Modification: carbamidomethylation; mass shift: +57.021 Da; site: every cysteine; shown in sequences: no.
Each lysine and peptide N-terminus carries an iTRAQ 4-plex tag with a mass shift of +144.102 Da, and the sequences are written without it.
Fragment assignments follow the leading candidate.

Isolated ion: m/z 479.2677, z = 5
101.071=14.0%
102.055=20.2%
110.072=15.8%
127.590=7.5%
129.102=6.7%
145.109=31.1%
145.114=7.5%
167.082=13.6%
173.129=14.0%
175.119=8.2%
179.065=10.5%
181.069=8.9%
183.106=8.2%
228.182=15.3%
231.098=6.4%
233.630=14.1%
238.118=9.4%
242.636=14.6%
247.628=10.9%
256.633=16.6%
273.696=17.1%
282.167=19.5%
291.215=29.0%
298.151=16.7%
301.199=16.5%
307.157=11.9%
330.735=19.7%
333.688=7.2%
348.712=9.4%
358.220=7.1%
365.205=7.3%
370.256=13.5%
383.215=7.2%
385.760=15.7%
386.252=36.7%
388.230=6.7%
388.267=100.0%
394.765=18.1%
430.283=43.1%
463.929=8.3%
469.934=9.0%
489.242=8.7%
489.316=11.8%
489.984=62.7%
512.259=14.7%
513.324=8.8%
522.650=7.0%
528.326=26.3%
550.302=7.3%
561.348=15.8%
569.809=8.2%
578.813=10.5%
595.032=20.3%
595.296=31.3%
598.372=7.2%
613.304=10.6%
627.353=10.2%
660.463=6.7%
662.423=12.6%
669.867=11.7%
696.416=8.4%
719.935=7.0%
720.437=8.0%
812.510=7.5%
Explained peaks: y1 (291.22), y2 (388.27), y3 (660.46), y3^2+ (330.74), y4^2+ (394.77), y5^2+ (430.28), b1 (282.17), b2 (383.22), b3 (512.26), b3^2+ (256.63), b4 (613.30), b4^2+ (307.16), b7^2+ (550.30), b8^2+ (578.81), y2-H2O (370.26), y4-NH3^2+ (386.25), y7-H3PO4^2+ (513.32), y9-H3PO4^2+ (598.37), b2-H2O (365.21), b2-H2O^2+ (183.11), b3-H2O^2+ (247.63), b4-H2O (595.30), b4-H2O^2+ (298.15), b8-H2O^2+ (569.81), b10-H3PO4^2+ (669.87), internal TE (231.10), internal DK (388.23), imm(Q) (101.07), imm(E) (102.06), imm(H) (110.07), whole tag (145.11)
Sequence: HTETVDKGLS[+79.9663]PAQKPK
Match confidence: 0.99
Other contenders: nothing close
Mods: phosphorylation on S10
Calculated mass: 2391.3010 Da
Precursor mass error: +0.5 ppm
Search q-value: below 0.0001
Observed mass: 2391.302 Da

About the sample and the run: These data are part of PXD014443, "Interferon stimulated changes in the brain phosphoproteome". Material from Mus musculus was analysed. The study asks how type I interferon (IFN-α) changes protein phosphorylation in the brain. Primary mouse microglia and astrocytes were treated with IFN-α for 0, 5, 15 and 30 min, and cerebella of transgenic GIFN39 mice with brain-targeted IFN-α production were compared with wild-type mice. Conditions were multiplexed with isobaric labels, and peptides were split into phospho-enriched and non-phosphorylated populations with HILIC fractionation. Experimental condition: material: primary astrocytes; extract: singly phosphorylated peptides; fraction: 2. Digestion of the proteins employed trypsin. Spectrometer: Q Exactive.